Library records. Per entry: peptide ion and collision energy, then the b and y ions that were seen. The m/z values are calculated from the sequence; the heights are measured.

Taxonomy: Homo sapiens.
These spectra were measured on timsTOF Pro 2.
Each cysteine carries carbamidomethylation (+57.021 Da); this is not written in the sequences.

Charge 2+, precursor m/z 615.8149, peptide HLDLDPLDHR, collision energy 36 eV
[251.150]=3857 "b2"
[312.178]=9999 "y2"
[366.177]=7997 "b3"
[479.261]=5497 "b4"
[594.288]=5927 "b5"
[637.342]=7143 "y5"
[752.369]=3501 "y6"
[865.453]=4785 "y7"
[919.452]=2285 "b8"
[980.480]=3999 "y8"
[1093.564]=1285 "y9"

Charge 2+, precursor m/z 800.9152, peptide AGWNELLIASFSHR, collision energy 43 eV
[399.210]=7631 "y3"
[546.278]=8852 "y4"
[558.231]=9999 "b5"
[633.310]=4504 "y5"
[671.315]=3894 "b6"
[704.347]=4580 "y6"
[784.399]=4199 "b7"
[817.432]=3969 "y7"
[930.516]=9008 "y8"
[1043.600]=7177 "y9"
[1172.642]=5190 "y10"
[1286.685]=2900 "y11"

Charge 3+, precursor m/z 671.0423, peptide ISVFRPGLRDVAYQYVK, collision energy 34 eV
[409.245]=5722 "y3"
[513.814]=6645 "b9²⁺"
[537.303]=2961 "y4"
[620.862]=9999 "b11²⁺"
[656.356]=3881 "y11²⁺"
[656.380]=6054 "b12²⁺"
[737.912]=7104 "b13²⁺"
[801.941]=7563 "b14²⁺"
[870.472]=5458 "y7"
[883.473]=5854 "b15²⁺"
[906.002]=4406 "y15²⁺"
[933.007]=3684 "b16²⁺"

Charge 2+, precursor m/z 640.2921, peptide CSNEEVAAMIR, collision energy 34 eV
[248.070]=5463 "b2"
[362.113]=5986 "b3"
[419.243]=5698 "y3"
[490.281]=6220 "y4"
[491.155]=3779 "b4"
[561.318]=5117 "y5"
[620.198]=5175 "b5"
[660.386]=9999 "y6"
[719.266]=3081 "b6"
[789.429]=6742 "y7"
[861.341]=1686 "b8"
[918.471]=5346 "y8"
[992.381]=1919 "b9"
[1032.514]=6977 "y9"
[1119.546]=4592 "y10"

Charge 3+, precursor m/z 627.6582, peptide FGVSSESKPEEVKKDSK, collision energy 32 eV
[234.145]=7011 "y2"
[304.166]=4633 "b3"
[349.172]=3720 "y3"
[352.719]=4145 "y6²⁺"
[391.198]=5732 "b4"
[477.267]=5610 "y4"
[530.288]=3049 "y9²⁺"
[594.335]=9267 "y10²⁺"
[637.851]=4450 "y11²⁺"
[702.372]=3232 "y12²⁺"
[704.430]=2683 "y6"
[745.888]=6098 "y13²⁺"
[789.404]=4267 "y14²⁺"
[822.399]=4389 "b8"
[824.415]=3779 "b15²⁺"
[833.473]=4755 "y7"
[838.939]=6645 "y15²⁺"
[867.449]=9999 "y16²⁺"
[867.931]=8656 "b16²⁺"
[1059.568]=3354 "y9"
[1187.663]=3962 "y10"
[1274.695]=2622 "y11"
[1276.606]=4389 "b12"

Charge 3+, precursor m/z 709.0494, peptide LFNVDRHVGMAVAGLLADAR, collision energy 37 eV
[246.156]=4882 "y2"
[261.160]=2170 "b2"
[375.203]=3139 "b3"
[432.220]=3061 "y4"
[441.733]=3681 "b7²⁺"
[474.271]=3603 "b4"
[491.267]=8100 "b8²⁺"
[519.778]=6240 "b9²⁺"
[545.304]=2519 "y5"
[585.298]=3257 "b10²⁺"
[589.298]=3217 "b5"
[620.816]=9999 "b11²⁺"
[622.345]=3913 "y13²⁺"
[658.388]=3838 "y6"
[670.351]=6782 "b12²⁺"
[690.874]=3913 "y14²⁺"
[705.869]=5463 "b13²⁺"
[715.410]=9765 "y7"
[734.380]=2712 "b14²⁺"
[745.399]=775 "b6"
[786.447]=9106 "y8"
[790.922]=2480 "b15²⁺"
[826.438]=4882 "y16²⁺"
[847.464]=3410 "b16²⁺"
[875.973]=1860 "y17²⁺"
[882.458]=3449 "b7"
[885.515]=3449 "y9"
[932.994]=2946 "y18²⁺"
[940.496]=4187 "b18²⁺"
[956.552]=3371 "y10"
[981.526]=1434 "b8"
[1006.528]=2983 "y19²⁺"
[1038.548]=1202 "b9"
[1087.593]=2790 "y11"
[1144.614]=775 "y12"
[1169.588]=2364 "b10"
[1240.625]=737 "b11"
[1243.683]=1511 "y13"

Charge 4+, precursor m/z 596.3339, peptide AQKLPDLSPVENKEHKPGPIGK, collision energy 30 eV
[327.184]=4780 "b6²⁺"
[328.198]=3352 "b3"
[427.243]=5493 "b8²⁺"
[441.282]=3735 "b4"
[471.293]=3242 "y5"
[475.769]=1593 "b9²⁺"
[545.822]=4780 "y10²⁺"
[568.345]=3022 "y6"
[602.844]=4284 "y11²⁺"
[653.362]=3625 "b6"
[667.365]=2746 "y12²⁺"
[696.440]=3515 "y7"
[716.899]=9945 "y13²⁺"
[765.425]=9999 "y14²⁺"
[766.446]=7309 "b7"
[808.941]=4890 "y15²⁺"
[833.499]=2746 "y8"
[853.478]=3571 "b8"
[865.483]=2583 "y16²⁺"
[907.992]=3296 "b16²⁺"
[962.542]=2746 "y9"
[971.523]=5331 "y18²⁺"
[1049.599]=2472 "b10"
[1090.637]=3405 "y10"
[1292.684]=1867 "b12"
[1432.791]=4670 "y13"